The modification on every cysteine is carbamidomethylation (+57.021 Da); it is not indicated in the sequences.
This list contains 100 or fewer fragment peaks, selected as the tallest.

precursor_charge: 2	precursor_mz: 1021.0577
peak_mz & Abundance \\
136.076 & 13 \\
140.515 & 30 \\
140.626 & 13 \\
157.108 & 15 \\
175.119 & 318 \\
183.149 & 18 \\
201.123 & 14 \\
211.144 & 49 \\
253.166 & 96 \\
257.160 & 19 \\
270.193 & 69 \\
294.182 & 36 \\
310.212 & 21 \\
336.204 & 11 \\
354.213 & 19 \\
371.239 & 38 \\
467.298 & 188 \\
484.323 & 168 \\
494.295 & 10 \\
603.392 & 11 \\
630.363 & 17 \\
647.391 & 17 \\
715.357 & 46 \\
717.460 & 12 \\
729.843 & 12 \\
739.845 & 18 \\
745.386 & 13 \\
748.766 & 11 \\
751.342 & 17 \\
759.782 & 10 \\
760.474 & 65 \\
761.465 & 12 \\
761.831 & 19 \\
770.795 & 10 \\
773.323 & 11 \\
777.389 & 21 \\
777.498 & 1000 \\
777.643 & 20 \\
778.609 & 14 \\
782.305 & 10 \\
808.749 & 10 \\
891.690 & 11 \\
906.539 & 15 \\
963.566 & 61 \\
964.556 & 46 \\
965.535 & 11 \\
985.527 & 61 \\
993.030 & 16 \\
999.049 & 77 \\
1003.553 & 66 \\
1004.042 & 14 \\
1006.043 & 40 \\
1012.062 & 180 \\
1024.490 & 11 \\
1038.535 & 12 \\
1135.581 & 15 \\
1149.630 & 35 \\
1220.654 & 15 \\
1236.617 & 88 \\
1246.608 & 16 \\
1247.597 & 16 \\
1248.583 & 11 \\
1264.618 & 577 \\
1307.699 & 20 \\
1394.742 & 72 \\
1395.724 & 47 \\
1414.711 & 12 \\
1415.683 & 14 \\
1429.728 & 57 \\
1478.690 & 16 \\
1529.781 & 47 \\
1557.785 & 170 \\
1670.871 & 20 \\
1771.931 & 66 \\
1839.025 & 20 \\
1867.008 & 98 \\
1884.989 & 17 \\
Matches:
  LRTLYSSAENEPPVPLVR - near certain, 99%
Mass error: +0.2 ppm
Backbone bonds with an ion: 11 of 17
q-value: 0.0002
Protein match: Carbonic anhydrase 3 (CA3, Q3SZX4)
Protein positions: 225-242
Annotated peaks:
- 175.119: y1
- 777.498: y7
- 906.539: y8
- 1149.630: y10
- 1220.654: y11
- 1307.699: y12
- 1394.742: y13
- 1670.871: y15
- 1771.931: y16
- 270.193: b2
- 371.239: b3
- 484.323: b4
- 647.391: b5
- 1135.581: b10
- 1264.618: b11
- 1557.785: b14
- 1867.008: b17
- 157.108: y1-18
- 257.160: y2-17
- 760.474: y7-17
- 1003.553: y9-17
- 253.166: b2-17
- 354.213: b3-17
- 467.298: b4-17
- 630.363: b5-17
- 1246.608: b11-18
- 1247.597: b11-17
- 1236.617: a11
- 1012.062: parent-18^2+
- 183.149: PL-28 internal
- 211.144: PL internal
- 294.182: PPV internal
- 310.212: VPL internal
- 136.076: imm. Y

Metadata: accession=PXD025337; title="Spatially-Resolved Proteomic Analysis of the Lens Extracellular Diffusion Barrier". Source species: Bos taurus. Sample details: material: lens cortex (laser capture microdissected). Peptides were generated by digestion with trypsin. Measured on Q Exactive Plus (HCD).